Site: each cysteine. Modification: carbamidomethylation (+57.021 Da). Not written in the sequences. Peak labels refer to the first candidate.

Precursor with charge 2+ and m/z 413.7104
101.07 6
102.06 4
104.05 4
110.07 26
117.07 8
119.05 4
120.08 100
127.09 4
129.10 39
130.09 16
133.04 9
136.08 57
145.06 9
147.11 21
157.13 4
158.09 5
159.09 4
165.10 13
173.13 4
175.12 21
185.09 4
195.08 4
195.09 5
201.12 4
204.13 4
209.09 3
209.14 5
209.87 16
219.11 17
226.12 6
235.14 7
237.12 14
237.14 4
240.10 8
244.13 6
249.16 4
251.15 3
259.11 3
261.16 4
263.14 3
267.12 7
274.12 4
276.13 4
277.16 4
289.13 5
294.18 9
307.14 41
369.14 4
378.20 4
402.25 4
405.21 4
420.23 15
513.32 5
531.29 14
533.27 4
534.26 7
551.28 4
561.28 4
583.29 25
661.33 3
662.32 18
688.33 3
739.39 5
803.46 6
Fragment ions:
ion	m/z
a2	117.07
y1-18	129.10
y1-17	130.09
C(cam) immonium	133.04
Y immonium	136.08
b2	145.06
y1	147.11
b3-18	226.12
b3	244.13
y2-18	289.13
y2	307.14
y3	420.23
y4	583.29
y6	739.39
Candidate: SGVYLCK - confident
Precursor mass error: +0.9 ppm
Explained intensity: 38%
Bonds covered: 6 of 6
Measured neutral mass: 825.406 Da
Order not shown by the fragments: none

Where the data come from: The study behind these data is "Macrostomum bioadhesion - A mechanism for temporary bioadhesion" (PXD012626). In terms of species, the sample is from Macrostomum lignano. Sample details: strain: DV1; material: tail tissue; extract: deglycosylated. The proteins underwent trypsin digestion. Instrument: Q Exactive, HCD.